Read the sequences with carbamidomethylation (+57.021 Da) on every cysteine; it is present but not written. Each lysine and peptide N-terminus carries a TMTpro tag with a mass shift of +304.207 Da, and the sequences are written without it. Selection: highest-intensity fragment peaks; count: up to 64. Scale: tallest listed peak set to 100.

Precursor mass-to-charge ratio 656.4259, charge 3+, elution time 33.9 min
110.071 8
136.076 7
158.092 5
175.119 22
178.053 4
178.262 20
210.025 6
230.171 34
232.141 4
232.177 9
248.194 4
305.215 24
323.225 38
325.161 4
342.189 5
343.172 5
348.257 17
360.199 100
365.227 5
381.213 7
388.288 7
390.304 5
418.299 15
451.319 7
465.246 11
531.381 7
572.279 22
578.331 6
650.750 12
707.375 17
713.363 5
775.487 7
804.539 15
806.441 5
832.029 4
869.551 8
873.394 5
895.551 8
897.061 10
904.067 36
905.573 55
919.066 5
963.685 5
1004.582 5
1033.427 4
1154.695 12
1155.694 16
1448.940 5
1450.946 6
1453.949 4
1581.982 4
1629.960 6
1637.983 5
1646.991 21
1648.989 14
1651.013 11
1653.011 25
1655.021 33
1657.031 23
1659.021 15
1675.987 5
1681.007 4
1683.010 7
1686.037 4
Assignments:
y1-NH3	158.092
y1	175.119
y2	232.141
tag ion	305.215
y3-H2O	342.189
y3-NH3	343.172
y3	360.199
a1	390.304
b1	418.299
b2	531.381
y5	572.279
precursor-NH3+++	650.750
y8++	775.487
b6++	804.539
b3	963.685
y6	1004.582
Peptide call: LLKKPDQGR
Certainty: 99%
Modifications: only the fixed ones
Precursor error: +2.5 ppm
Backbone bonds with an ion: 7 of 8
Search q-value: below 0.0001
From protein: Vacuolar protein sorting-associated protein 35 (Vps35, Q9EQH3)
Protein's organism: Mus musculus
Measured neutral mass: 1966.256 Da
Residues the ladder does not order: P5-D6

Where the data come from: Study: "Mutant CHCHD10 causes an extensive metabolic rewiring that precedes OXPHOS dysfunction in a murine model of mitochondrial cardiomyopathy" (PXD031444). Species sampled: Mus musculus. Recorded for this sample: material: heart. Digestion enzyme: trypsin. Instrument: Orbitrap Fusion Lumos (fragmentation by HCD).